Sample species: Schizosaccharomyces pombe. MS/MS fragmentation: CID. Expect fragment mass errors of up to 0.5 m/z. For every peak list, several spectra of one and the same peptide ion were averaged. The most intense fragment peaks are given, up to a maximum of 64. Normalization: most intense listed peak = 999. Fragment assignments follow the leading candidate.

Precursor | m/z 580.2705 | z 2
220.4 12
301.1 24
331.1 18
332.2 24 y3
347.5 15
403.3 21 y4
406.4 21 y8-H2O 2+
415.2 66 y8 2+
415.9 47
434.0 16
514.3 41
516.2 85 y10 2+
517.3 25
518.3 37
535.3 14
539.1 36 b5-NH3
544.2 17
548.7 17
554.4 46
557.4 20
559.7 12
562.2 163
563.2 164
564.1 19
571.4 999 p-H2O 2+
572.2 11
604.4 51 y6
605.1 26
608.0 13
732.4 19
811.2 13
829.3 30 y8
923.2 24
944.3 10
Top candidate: QSDPQSNANAK - 0.99
Modified residues: none; Elemental formula: C45H74N16O20; Matched intensity: 62%; Backbone bonds with an ion: 5 of 10; Protein: UPF0652 protein C16A11.03c (SPCC16A11.03c, Q9USN2); Residues: 174-184